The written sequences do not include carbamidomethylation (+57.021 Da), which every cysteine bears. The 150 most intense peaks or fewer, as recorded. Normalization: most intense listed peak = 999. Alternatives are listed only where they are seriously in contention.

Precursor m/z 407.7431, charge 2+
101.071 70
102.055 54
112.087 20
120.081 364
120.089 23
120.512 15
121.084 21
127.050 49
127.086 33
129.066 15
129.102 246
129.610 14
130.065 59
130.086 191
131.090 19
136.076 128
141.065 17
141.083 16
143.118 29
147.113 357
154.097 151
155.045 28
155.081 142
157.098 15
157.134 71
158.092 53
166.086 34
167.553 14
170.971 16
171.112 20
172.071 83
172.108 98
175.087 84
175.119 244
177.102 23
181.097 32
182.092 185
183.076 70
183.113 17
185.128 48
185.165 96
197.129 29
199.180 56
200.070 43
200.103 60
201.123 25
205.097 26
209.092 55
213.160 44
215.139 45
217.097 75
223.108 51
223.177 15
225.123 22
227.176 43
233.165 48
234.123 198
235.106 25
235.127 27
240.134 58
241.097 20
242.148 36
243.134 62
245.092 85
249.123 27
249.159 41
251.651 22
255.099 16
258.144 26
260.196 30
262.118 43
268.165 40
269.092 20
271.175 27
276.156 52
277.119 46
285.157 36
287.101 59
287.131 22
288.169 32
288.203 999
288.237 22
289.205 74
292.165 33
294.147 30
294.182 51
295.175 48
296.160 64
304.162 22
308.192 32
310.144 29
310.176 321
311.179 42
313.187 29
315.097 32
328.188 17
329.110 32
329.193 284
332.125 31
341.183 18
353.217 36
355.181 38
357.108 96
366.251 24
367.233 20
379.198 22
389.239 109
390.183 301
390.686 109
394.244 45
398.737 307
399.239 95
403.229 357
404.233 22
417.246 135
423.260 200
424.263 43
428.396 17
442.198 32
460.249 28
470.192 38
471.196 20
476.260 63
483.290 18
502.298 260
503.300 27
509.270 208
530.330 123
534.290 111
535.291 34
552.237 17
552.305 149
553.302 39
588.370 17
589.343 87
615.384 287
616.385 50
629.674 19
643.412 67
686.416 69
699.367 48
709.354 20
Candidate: QAIVDIR
Confidence: 0.85
Next best: QALVDLR - 0.15
I/L variants: identical fragment masses.
PTMs: none | Elemental formula: C35H63N11O11 | Explained intensity: 35% | Cleavages seen: 6 of 6 | Neutral mass: 813.472 Da | Residues whose order the peaks leave open: none
What each peak is (best match):
  101.071 a1
  112.087 imm(R-NH3)
  158.092 y1-NH3
  172.108 a2
  175.119 y1
  182.092 b2-H2O
  183.076 b2-NH3
  200.103 b2
  251.651 y4²⁺
  271.175 y2-NH3
  288.203 y2
  289.205 y2 13C
  295.175 b3-H2O
  296.160 b3-NH3
  308.192 y5²⁺
  313.187 b3
  328.188 int(IVD)
  394.244 b4-H2O
  398.737 precursor-H2O²⁺
  399.239 precursor-H2O²⁺ 13C
  403.229 y3
  404.233 y3 13C
  502.298 y4
  503.300 y4 13C
  509.270 b5-H2O
  615.384 y5
  616.385 y5 13C
  686.416 y6

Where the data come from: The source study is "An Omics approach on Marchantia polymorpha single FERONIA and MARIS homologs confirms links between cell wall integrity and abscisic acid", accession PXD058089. The sample was obtained from Marchantia polymorpha. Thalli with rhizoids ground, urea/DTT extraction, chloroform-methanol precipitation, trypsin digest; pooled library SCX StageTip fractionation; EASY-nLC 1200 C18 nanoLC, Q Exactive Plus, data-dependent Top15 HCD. Sample details: run type: fraction series; material: thallus with rhizoids; pooled conditions: Tak-1, Tak-2, Mpfer-1, Mpmri-1; extract: strong cation exchange fractionation; fraction: SCX fraction 5. The sample was digested using trypsin. The fragmentation method was HCD, and the measurements were made on Q Exactive Plus.